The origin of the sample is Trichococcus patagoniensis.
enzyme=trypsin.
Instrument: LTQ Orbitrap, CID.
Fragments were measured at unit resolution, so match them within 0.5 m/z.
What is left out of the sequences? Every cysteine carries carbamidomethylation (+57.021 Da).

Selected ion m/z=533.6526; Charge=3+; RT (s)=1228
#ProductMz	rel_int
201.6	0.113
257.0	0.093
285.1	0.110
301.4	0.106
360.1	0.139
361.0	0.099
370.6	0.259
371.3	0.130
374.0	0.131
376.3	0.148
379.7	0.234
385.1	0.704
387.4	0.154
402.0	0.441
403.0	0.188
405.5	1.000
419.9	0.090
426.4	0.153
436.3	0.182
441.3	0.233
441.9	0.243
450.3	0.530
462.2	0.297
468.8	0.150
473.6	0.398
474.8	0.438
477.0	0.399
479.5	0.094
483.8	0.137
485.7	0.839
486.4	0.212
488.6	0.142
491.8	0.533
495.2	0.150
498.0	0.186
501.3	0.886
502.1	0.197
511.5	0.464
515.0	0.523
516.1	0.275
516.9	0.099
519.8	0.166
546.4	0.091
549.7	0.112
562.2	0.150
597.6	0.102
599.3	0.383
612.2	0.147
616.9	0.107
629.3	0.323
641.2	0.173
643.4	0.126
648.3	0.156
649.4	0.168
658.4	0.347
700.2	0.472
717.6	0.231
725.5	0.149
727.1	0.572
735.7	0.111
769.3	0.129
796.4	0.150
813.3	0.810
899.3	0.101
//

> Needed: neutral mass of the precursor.
1597.936 Da, where the mass equals 3 times (m/z − 1.00728).

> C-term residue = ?
The residue is lysine (K).

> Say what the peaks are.
402.0 -> y4, 501.3 -> y5 +V, 629.3 -> y6 +Q, 700.2 -> y7 +A, 813.3 -> y8 +I, 285.1 -> b2 +KR, 658.4 -> b5 +PYI, 450.3 -> b7^2 +QI, 485.7 -> b8^2 +A, 549.7 -> b9^2 +Q, 599.3 -> b10^2 +V, 727.1 -> b13^2 +PAS, 502.1 -> y5 isotope

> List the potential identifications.
KRPYIQIAQVPASK
Assignment confidence: firm, 99%

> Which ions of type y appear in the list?
y4, y5, y6, y7 and y8.

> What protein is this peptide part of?
Acetyl-coenzyme A carboxylase carboxyl transferase subunit beta (accD, A0A2T5IKG7), residues 6 to 19.

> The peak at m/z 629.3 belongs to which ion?
The m/z 629.3 peak is y6, meaning the last 6 residues (QVPASK), charge 1+.